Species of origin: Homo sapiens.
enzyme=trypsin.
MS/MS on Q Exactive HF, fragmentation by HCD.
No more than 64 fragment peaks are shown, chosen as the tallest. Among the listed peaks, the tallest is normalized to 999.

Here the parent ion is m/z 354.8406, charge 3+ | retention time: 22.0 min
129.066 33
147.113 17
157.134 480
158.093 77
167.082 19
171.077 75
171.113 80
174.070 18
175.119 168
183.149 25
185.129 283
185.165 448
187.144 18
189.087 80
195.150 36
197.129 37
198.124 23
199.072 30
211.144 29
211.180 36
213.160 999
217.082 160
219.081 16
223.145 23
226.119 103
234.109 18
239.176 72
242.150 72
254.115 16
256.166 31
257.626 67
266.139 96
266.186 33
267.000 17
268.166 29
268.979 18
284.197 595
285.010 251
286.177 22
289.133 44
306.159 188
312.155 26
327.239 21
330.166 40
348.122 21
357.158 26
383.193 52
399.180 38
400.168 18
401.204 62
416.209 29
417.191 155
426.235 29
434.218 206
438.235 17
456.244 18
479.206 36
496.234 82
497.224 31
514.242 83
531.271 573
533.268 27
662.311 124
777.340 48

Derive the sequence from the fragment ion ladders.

From precursor m/z 354.8406 and charge 3+, the neutral mass comes to 1061.500 Da.

Reading the y ions from the C-terminus, with water plus a proton (19.018) as the start:
y1 175.119: +156.101 = R
y2 306.159: +131.040 = M
y3 434.218: +128.059 = Q
y4 531.271: +97.053 = P
y5 662.311: +131.040 = M
y6 777.340: +115.029 = D
What is left from the last y ion to MH+: 285.17 = possibly V + W

The b series is read from the N-terminus and starts from a proton (1.007):
b2 185.129: +184.122 = possibly A + L/I
b3 286.177: +101.048 = T
b4 401.204: +115.027 = D

From these steps alone: [gap 184.122]TDMPQMR.

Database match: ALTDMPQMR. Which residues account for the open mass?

AL accounts for the 184.122 gap (calc. 184.121).
Whole peptide: calculated 1061.500 Da, measured 1061.500.

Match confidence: 99%
Peak annotations:
mz,ion
157.134,a2
158.093,y1-NH3
175.119,y1
185.129,b2
189.087,int TD-CO
198.124,int PQ-CO
199.072,int TD-H2O
217.082,int TD
226.119,int PQ
257.626,y4-NH3 2+
266.139,y4 2+
268.166,b3-H2O
286.177,b3
289.133,y2-NH3
306.159,y2
312.155,int LTD-H2O
330.166,int LTD
348.122,int TDM
357.158,int MPQ
383.193,b4-H2O
401.204,b4
416.209,y3-H2O
417.191,y3-NH3
434.218,y3
496.234,y8 2+
531.271,y4
662.311,y5
777.340,y6